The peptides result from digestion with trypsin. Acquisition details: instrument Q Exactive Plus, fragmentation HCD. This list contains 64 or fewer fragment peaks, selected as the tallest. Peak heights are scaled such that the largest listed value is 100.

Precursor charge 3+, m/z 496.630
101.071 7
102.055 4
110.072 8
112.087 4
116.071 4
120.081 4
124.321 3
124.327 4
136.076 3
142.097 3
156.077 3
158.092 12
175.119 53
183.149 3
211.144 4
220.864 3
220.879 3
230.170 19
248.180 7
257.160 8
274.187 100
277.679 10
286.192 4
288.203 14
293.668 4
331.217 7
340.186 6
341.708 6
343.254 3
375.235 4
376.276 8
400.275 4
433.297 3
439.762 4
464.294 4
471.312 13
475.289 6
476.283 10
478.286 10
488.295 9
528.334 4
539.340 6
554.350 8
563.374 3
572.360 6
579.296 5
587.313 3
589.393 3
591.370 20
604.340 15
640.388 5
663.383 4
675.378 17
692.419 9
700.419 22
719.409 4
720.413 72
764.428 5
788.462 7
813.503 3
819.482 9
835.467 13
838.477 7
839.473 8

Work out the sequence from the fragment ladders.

For the precursor at m/z 496.630 in charge state 3+, the neutral mass is 1486.868 Da.

From a start of water plus a proton (19.018), the y ions read from the C-terminal end:
y1 175.119: +156.101 = R
y2 288.203: +113.084 = L/I
y3 375.235: +87.032 = S
y4 476.283: +101.048 = T
y5 604.340: +128.057 = Q
y6 675.378: +71.038 = A
y7 788.462: +113.084 = L/I
From the last y ion to the whole peptide (MH+): 699.41 = a gap of unknown composition

From the N-terminus, the b series, with one proton (1.007) as its origin:
b1 343.254: +342.247 = L/I with the terminal +229.16
b2 400.275: +57.021 = G
b3 471.312: +71.037 = A
b4 572.360: +101.048 = T
b5 700.419: +128.059 = Q
b6 813.503: +113.084 = L/I

Matched to (+229.16)-IGATQLAQTSLR, 1486.867 Da calc. The ladders do not distinguish L from I.

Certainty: high
Annotated peaks:
imm(Q): 101.071
imm(R-NH3): 112.087
y(1)-NH3: 158.092
y(1): 175.119
cleaved tag: 230.170
y(2): 288.203
y(5)-H2O 2+: 293.668
b(1): 343.254
y(3): 375.235
b(2): 400.275
b(3): 471.312
y(4): 476.283
b(4)-H2O: 554.350
b(4): 572.360
y(5)-NH3: 587.313
y(5): 604.340
y(6): 675.378
b(5): 700.419
y(7): 788.462
b(6): 813.503